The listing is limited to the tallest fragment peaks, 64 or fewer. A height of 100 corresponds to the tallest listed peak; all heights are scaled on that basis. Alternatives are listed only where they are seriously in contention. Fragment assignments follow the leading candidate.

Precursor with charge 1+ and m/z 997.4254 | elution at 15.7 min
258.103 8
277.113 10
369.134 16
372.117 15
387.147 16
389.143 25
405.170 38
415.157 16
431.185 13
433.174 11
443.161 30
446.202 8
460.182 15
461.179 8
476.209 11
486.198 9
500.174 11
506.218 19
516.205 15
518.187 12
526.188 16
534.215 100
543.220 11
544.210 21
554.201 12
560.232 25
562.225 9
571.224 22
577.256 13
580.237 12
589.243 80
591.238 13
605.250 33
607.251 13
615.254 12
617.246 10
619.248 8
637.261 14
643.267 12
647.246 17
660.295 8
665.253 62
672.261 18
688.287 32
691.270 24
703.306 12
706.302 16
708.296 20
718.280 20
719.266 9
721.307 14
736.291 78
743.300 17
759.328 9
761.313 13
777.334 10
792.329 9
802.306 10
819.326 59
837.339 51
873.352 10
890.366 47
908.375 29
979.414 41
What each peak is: 534.215 b4; 736.291 b6; 665.253 b5; 819.326 b7-H2O; 837.339 b7; 890.366 b8-H2O; 979.414 p-H2O; 405.170 b3; 908.375 b8; 389.143 QEM internal; 708.296 a6; 718.280 b6-H2O; 506.218 a4; 647.246 b5-H2O; 387.147 EQE internal; 369.134 EQE-H2O internal; 516.205 b4-H2O; 460.182 QEMA internal; 637.261 a5; 721.307 y7; 703.306 y7-H2O; 518.187 EQEM internal; 433.174 EMAT internal; 277.113 b2; 719.266 b6-NH3; 446.202 y5-H2O; 258.103 EQ internal; 461.179 QEMA internal 13C
Assignment: FEQEMATAA
Probability correct: 99%
Modified residues: none
Chemical formula: C42H64N10O16S
Error: -4.1 ppm
Matched intensity: 56%
Bonds covered: 7 of 8
Measured neutral mass: 996.418 Da
Order not fixed by the main ion series: F1-E2

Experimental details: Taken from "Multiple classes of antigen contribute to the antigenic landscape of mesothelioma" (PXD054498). Biological source: Homo sapiens. Experimental condition: material: pleural effusion cells; clinical group: epithelioid malignant pleural mesothelioma; extract: HLA class I peptides (W6/32 immunoprecipitation). The workflow contained no protease digestion step. Instrument = Bruker Daltonics timsTOF series.